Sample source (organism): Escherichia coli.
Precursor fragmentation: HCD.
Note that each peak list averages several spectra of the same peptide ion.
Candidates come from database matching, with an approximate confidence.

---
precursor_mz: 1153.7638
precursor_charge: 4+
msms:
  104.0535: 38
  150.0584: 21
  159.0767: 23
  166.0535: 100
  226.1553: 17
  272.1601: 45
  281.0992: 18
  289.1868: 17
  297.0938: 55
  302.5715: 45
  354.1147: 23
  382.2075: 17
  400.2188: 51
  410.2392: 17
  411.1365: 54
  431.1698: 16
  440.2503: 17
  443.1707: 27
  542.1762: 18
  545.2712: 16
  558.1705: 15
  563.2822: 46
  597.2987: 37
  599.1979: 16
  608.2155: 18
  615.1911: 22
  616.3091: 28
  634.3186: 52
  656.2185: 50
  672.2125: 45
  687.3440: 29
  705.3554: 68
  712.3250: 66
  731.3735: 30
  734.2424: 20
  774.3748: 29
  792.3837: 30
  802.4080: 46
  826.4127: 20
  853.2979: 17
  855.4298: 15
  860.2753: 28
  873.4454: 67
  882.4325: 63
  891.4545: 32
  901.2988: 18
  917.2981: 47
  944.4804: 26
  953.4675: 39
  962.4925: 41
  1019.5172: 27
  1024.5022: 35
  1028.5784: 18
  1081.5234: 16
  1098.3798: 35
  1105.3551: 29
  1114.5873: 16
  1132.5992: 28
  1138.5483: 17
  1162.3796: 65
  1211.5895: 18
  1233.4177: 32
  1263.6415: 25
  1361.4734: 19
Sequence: SALQYAASVAGLMITTEC[+57.0215]MVTDLPKNDAADLGAAGGMGGMGGM[+15.9949]GGM[+15.9949]M
Chance of being right: 15%
Lower-ranked matches: SALQYAASVAGLMITTEC[+57.0215]MVTDLPKNDAADLGAAGGMGGM[+15.9949]GGMGGMM[+15.9949], probability 15%; SALQYAASVAGLMITTEC[+57.0215]MVTDLPKNDAADLGAAGGMGGMGGM[+15.9949]GGMM[+15.9949], probability 15%; SALQYAASVAGLMITTEC[+57.0215]MVTDLPKNDAADLGAAGGMGGM[+15.9949]GGMGGM[+15.9949]M, probability 15%
Positional isomers that this scan does not fully resolve.
Ions assigned (top candidate): [(705.3554, "b7"), (873.4454, "b9-H2O"), (1162.3796, "y13"), (297.0938, "y2"), (411.1365, "y4"), (634.3186, "b6"), (400.2188, "b4"), (917.2981, "y10"), (563.2822, "b5"), (272.1601, "b3"), (672.2125, "y7"), (962.4925, "b10"), (104.0535, "Imm-M"), (597.2987, "PKNDAA internal"), (1098.3798, "y13-CH4SO"), (891.4545, "b9"), (1233.4177, "y14"), (792.3837, "b8"), (774.3748, "b8-H2O"), (1105.3551, "y12"), (687.3440, "b7-H2O"), (1132.5992, "b12"), (860.2753, "y9"), (616.3091, "b6-H2O"), (1019.5172, "b11"), (944.4804, "b10-H2O"), (1263.6415, "b13"), (159.0767, "b2"), (354.1147, "y3"), (615.1911, "y6"), (150.0584, "y1"), (1361.4734, "y16"), (608.2155, "y7-CH4SO"), (226.1553, "PK internal"), (853.2979, "y10-CH4SO"), (382.2075, "b4-H2O"), (1114.5873, "b12-H2O"), (545.2712, "b5-H2O"), (558.1705, "y5")]